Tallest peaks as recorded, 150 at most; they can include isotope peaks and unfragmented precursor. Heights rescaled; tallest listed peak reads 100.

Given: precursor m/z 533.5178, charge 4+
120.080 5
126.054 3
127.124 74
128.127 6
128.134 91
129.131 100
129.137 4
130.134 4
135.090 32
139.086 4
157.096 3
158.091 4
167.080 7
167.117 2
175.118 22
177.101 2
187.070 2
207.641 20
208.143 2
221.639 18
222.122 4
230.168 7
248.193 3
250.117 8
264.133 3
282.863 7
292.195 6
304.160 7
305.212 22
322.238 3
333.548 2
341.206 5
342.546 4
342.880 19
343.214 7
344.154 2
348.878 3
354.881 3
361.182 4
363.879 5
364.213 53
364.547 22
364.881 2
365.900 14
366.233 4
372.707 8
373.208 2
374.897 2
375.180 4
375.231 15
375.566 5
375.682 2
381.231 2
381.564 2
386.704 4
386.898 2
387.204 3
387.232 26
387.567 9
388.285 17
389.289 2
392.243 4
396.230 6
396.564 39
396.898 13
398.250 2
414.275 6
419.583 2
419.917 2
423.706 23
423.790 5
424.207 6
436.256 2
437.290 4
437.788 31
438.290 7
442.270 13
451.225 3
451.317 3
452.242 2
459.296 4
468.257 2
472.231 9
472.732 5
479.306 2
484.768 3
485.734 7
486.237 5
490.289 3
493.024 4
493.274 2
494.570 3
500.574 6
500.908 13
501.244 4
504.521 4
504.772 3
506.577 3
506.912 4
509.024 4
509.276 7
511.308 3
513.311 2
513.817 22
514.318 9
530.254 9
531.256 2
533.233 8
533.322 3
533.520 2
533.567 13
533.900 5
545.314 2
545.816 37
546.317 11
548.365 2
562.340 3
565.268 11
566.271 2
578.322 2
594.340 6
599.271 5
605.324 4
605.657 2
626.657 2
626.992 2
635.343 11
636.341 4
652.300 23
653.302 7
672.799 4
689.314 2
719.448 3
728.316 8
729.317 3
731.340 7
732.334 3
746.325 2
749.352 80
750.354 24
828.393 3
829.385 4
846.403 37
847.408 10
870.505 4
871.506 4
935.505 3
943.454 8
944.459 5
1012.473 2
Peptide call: [TMTpro]-HK[TMTpro]M[Oxidation]S[Phospho]PPPSGFGER (confidence 0.99)
Modified residues: a TMTpro tag on the N-terminus, a TMTpro tag on K2, oxidation on M3 and phosphorylation on S4
Molecular formula: C78[13C]14H146N21[15N]4O28PS
Monoisotopic mass: 2130.0579 Da
Error: -7.4 ppm
Matched intensity: 54%
Bonds covered: 11 of 12
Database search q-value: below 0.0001
Protein match: Isoform 2 of Ribonucleoprotein PTB-binding 1 (RAVER1, Q8IY67-2)
Protein positions: 614-626
Measured neutral mass: 2130.042 Da
Marked peaks: 120.080 imm F, 127.124 tag reporter, 128.127 tag reporter, 128.134 tag reporter, 129.131 tag reporter, 129.137 tag reporter, 130.134 tag reporter, 158.091 y1-NH3, 175.118 y1, 187.070 int. GE, 221.639 b1^2, 292.195 b2^3, 304.160 y2, 305.212 tag ion, 341.206 b3^3, 344.154 y3-NH3, 361.182 y3, 375.180 y7^2, 375.682 y7^2 isotope, 414.275 a1, 423.706 y8^2, 424.207 y8^2 isotope, 437.788 b2^2, 438.290 b2^2 isotope, 442.270 b1, 472.231 y9^2, 472.732 y9^2 isotope, 509.024 p-H3PO4^4, 509.276 p-H3PO4^4 isotope, 511.308 b3^2, 533.520 p^4, 545.816 b4-H3PO4^2, 546.317 b4-H3PO4^2 isotope, 565.268 y5, 566.271 y5 isotope, 594.340 b5-H3PO4^2, 652.300 y6, 653.302 y6 isotope, 731.340 y7-H2O, 749.352 y7, 750.354 y7 isotope, 828.393 y8-H2O, 829.385 y8-NH3, 846.403 y8, 847.408 y8 isotope, 943.454 y9, 944.459 y9 isotope, 1012.473 y10-H3PO4

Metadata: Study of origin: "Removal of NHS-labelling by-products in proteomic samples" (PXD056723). Organisms in this study: Homo sapiens and Bos taurus. Experimental condition: strain: Expi293; material: cell line tryptic peptides; treatment: pooled quench conditions; extract: phosphopeptide enriched (Zr IMAC); pooled channels: Tris, hydroxylamine, methylamine quench. Digestion was done with trypsin. Peptides were fragmented with HCD and the spectra were recorded on Orbitrap Ascend.